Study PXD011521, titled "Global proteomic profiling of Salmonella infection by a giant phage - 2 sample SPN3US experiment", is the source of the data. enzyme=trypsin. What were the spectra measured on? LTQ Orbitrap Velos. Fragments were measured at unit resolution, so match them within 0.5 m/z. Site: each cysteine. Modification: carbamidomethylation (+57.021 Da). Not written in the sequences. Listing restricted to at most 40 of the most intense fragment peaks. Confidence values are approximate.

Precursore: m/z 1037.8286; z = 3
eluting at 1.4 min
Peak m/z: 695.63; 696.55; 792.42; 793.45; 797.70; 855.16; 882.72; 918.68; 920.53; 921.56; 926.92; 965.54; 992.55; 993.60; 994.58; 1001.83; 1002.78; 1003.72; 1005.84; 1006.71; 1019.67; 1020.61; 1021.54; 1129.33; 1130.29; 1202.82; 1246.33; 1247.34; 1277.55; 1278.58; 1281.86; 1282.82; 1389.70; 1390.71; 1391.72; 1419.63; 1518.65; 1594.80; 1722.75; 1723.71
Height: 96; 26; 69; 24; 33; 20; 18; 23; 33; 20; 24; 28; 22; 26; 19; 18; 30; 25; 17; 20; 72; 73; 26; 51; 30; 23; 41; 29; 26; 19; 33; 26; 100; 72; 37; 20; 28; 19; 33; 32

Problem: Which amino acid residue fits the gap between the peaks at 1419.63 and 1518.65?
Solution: Observed difference: 99.02. Matching residue: valine (V). Residue mass: 99.07.

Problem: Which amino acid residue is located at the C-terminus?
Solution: Lysine, K.

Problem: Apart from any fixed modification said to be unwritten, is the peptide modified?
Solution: No, none.

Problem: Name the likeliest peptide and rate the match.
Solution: FADSEASFHDAVAAVGFPCIVKPVMSSSGK
P(correct): 0.99

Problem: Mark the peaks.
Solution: 695.63 y13^2+, 792.42 y8, 793.45 y8 isotope, 797.70 y15^2+, 855.16 y25^3+, 882.72 y17^2+, 920.53 y9, 921.56 y9 isotope, 926.92 y27^3+, 965.54 y28^3+, 992.55 b9, 1002.78 y20^2+, 1019.67 y10, 1129.33 y22^2+, 1202.82 y23^2+, 1246.33 y24^2+, 1277.55 b12, 1278.58 b12 isotope, 1281.86 y25^2+, 1389.70 y13, 1390.71 y13 isotope, 1419.63 b14, 1518.65 b15, 1722.75 b17, 1723.71 b17 isotope